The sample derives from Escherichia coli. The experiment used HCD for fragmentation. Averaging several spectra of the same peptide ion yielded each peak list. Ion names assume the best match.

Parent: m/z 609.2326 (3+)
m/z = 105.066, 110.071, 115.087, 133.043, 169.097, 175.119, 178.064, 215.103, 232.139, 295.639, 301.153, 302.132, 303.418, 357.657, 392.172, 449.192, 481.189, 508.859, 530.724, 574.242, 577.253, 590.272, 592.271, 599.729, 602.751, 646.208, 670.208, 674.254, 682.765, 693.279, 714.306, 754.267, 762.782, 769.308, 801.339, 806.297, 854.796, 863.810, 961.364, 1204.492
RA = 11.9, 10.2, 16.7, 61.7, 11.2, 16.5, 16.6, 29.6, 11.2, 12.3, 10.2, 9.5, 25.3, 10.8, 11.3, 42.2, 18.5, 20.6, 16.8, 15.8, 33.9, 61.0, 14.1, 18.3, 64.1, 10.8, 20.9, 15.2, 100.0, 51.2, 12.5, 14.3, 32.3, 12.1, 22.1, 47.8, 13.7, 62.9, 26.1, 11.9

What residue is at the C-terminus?
Arginine, written R.

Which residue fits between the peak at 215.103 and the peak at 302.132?
The spacing comes out at 87.029. That corresponds to serine (S), residue mass 87.032.

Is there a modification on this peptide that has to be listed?
Yep: deamidation on N2, carbamidomethylation on C4, carbamidomethylation on C5, carbamidomethylation on C9 and carbamidomethylation on C14.

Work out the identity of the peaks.
682.765 = y12²⁺, 602.751 = y11²⁺, 863.810 = y15²⁺, 133.043 = immonium C(cam), 806.297 = y14²⁺, 449.192 = y4, 577.253 = y5, 762.782 = y13²⁺, 215.103 = b2, 961.364 = y8, 801.339 = y7, 508.859 = y13³⁺, 481.189 = y8²⁺, 530.724 = y9²⁺, 175.119 = y1, 574.242 = y10²⁺, 674.254 = y12-NH3²⁺, 754.267 = y13-NH3²⁺, 854.796 = y15-H2O²⁺, 714.306 = y6, 1204.492 = y11, 392.172 = y3, 232.139 = y2, 357.657 = y6²⁺, 110.071 = immonium H, 302.132 = b3

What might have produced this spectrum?
VN(+0.98)SC(+57.02)C(+57.02)GSVC(+57.02)SHQGC(+57.02)GR
ID confidence: secure